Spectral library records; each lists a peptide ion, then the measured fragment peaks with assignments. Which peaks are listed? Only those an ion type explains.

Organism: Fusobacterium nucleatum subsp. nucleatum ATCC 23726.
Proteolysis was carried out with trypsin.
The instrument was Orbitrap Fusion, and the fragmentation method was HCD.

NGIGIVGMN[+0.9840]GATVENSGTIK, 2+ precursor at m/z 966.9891
1. 172.072;0.76 b2+
2. 244.093;0.29 internal-N[+0.9840]GA
3. 260.197;0.19 y2+
4. 268.129;0.26 b3-NH3+
5. 270.182;0.37 internal-GIV
6. 285.156;0.92 b3+
7. 325.151;0.59 b4-NH3+
8. 342.178;0.96 b4+
9. 343.162;1.00 internal-VEN
10. 438.236;0.24 b5-NH3+
11. 505.299;0.37 y5+
12. 619.342;0.42 y6+
13. 748.385;0.75 y7+
14. 847.453;0.27 y8+
15. 901.462;0.20 y19-NH3++
16. 948.500;0.39 y9+
17. 1019.534;0.20 y10+
18. 1076.558;0.54 y11+
19. 1191.586;0.84 y12+
20. 1379.647;0.72 y14+
21. 1478.715;0.43 y15+
Posterior probability: 0.99

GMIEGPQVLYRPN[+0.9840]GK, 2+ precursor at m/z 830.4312
1. 147.113;0.43 y1+
2. 161.075;0.25 a2+
3. 189.070;0.48 b2+
4. 204.135;0.28 y2+
5. 283.141;0.24 internal-GPQ
6. 300.156;0.15 internal-IEG
7. 302.154;0.26 b3+
8. 341.219;0.15 internal-QVL
9. 398.204;0.15 y4-H2O+
10. 416.216;0.24 y4+
11. 504.283;0.22 internal-QVLY
12. 572.316;0.27 y5+
13. 586.826;0.17 y10++
14. 735.381;0.56 y6+
15. 848.465;0.93 y7+
16. 947.533;0.58 y8+
17. 1058.568;0.16 y9-NH3+
18. 1075.592;0.16 y9+
19. 1172.646;0.69 y10+
20. 1229.667;1.00 y11+
21. 1358.710;0.54 y12+
Posterior probability: 0.90

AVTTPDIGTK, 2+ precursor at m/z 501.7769
1. 129.102;0.29 y1-H2O+
2. 130.086;0.17 y1-NH3+
3. 143.118;1.00 a2+
4. 147.113;0.20 y1+
5. 171.113;0.33 b2+
6. 173.129;0.07 internal-VT-CO
7. 175.108;0.12 internal-TT-CO
8. 185.092;0.14 internal-PD-CO
9. 201.124;0.09 internal-VT
10. 203.103;0.09 internal-TT
11. 213.088;0.23 internal-PD
12. 229.119;0.06 internal-DI
13. 248.161;0.07 y2+
14. 254.151;0.07 b3-H2O+
15. 258.146;0.05 y5-H2O++
16. 305.183;0.29 y3+
17. 315.677;0.12 y6++
18. 326.172;0.11 internal-PDI
19. 383.194;0.06 internal-PDIG
20. 418.267;0.45 y4+
21. 484.243;0.06 internal-PDIGT
22. 533.295;0.09 y5+
23. 612.337;0.09 y6-H2O+
24. 630.348;0.75 y6+
25. 731.396;0.11 y7+
26. 832.444;0.25 y8+
Posterior probability: 0.99

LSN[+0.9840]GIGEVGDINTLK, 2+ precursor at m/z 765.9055
1. 129.102;0.23 y1-H2O+
2. 130.086;0.11 y1-NH3+
3. 143.118;0.14 internal-GI-CO
4. 147.113;0.24 y1+
5. 171.113;0.09 internal-GI
6. 173.129;0.26 a2+
7. 183.113;0.08 b2-H2O+
8. 187.072;0.08 internal-GE
9. 200.140;0.08 internal-IN-CO
10. 201.124;0.31 b2+
11. 215.140;0.08 internal-TL
12. 216.098;0.09 internal-NT
13. 228.135;0.07 internal-IN
14. 260.089;0.24 internal-SN[+0.9840]G
15. 260.198;0.14 y2+
16. 272.125;0.08 internal-VGD
17. 286.141;0.21 internal-N[+0.9840]GI
18. 300.156;0.09 internal-IGE
19. 311.172;0.08 internal-INT-H2O
20. 329.183;0.10 internal-INT
21. 345.178;0.44 a4+
22. 355.162;0.18 b4-H2O+
23. 361.246;0.17 y3+
24. 373.173;0.19 b4+
25. 444.210;0.07 internal-DINT
26. 458.262;0.28 y4-NH3+
27. 468.247;0.11 b5-H2O+
28. 475.289;0.37 y4+
29. 588.374;0.36 y5+
30. 703.401;0.08 y6+
31. 760.422;0.66 y7+
32. 859.491;0.52 y8+
33. 988.534;0.15 y9+
34. 1027.545;0.09 y10-H2O+
35. 1045.555;1.00 y10+
36. 1158.639;0.10 y11+
37. 1215.659;0.08 y12+
38. 1330.688;0.06 y13+
Posterior probability: 0.99

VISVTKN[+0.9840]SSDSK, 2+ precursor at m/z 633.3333
1. 129.102;0.55 y1-H2O+
2. 130.087;0.10 y1-NH3+
3. 147.113;0.30 y1+
4. 159.113;0.11 internal-SV-CO
5. 185.165;1.00 a2+
6. 187.108;0.10 internal-SV
7. 201.124;0.09 internal-IS
8. 213.160;0.38 b2+
9. 216.134;0.07 y2-H2O+
10. 230.150;0.18 internal-TK
11. 234.145;0.50 y2+
12. 282.182;0.27 b3-H2O+
13. 288.156;0.10 internal-SVT
14. 300.192;0.23 b3+
15. 381.251;0.10 b4-H2O+
16. 405.126;0.06 internal-N[+0.9840]SSD
17. 434.207;0.08 y8++
18. 436.204;0.04 y4+
19. 483.740;0.08 y9++
20. 505.227;0.05 y5-H2O+
21. 523.237;0.42 y5+
22. 527.257;0.21 y10++
23. 583.800;0.11 y11++
24. 620.255;0.12 y6-H2O+
25. 638.264;0.69 y6+
26. 766.358;0.23 y7+
27. 849.398;0.07 y8-H2O+
28. 867.407;0.36 y8+
29. 966.475;0.10 y9+
30. 1032.523;0.08 b10+
31. 1035.493;0.11 y10-H2O+
32. 1053.508;0.56 y10+
Posterior probability: 0.99